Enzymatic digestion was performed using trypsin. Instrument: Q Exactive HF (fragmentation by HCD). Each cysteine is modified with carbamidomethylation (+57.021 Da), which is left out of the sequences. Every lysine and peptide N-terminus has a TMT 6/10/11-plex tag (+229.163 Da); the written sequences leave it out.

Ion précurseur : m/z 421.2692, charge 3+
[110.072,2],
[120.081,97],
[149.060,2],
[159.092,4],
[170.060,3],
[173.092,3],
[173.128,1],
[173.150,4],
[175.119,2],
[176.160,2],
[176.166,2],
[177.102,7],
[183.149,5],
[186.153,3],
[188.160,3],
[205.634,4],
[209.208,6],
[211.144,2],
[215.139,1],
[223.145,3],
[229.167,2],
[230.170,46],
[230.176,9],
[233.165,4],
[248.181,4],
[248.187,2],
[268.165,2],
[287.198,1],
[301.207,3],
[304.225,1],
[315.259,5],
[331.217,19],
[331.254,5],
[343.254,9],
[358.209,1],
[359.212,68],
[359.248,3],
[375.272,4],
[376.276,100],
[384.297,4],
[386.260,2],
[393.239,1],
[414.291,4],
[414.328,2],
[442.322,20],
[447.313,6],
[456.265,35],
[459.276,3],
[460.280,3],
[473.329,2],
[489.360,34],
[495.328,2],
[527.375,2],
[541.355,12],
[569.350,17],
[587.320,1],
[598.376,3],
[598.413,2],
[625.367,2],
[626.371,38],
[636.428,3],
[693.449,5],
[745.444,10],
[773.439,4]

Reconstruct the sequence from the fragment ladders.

A precursor at m/z 421.2692 with charge 3+ means a neutral mass of 1260.786 Da.

y ladder as read from the C-terminus, with water plus a proton (19.018) as the base:
y1 376.276: +357.258 = K(+229.16)
y2 489.360: +113.084 = L/I
y3 636.428: +147.068 = F
y4 693.449: +57.021 = G
What remains between the final y ion and the whole peptide (MH+)? 568.34 = unidentified residues

b-ion series, N-terminus onward, starting at 1.007 (a proton):
b1 359.212: +358.205 = E with the terminal +229.16
b2 456.265: +97.053 = P
b3 569.350: +113.085 = L/I
b4 626.371: +57.021 = G
b5 773.439: +147.068 = F
From the last b ion to the whole peptide (MH+ - H2O): 470.34 = a gap that fits K(+229.16) + L/I (order open)

This spectrum was matched to EPLGFIK, which has a computed mass of 1260.785 Da. Caveat: nothing in these steps tells L from I.

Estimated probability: 99%
Peak labels: imm. F at 120.081; PL-CO internal at 183.149; PL internal at 211.144; cleaved tag at 230.170; PLG internal at 268.165; a1 at 331.217; b1 at 359.212; y1-NH3 at 359.248; y1 at 376.276; b2 at 456.265; y2 at 489.360; a3 at 541.355; b3 at 569.350; a4 at 598.376; b4 at 626.371; y3 at 636.428; y4 at 693.449; a5 at 745.444; b5 at 773.439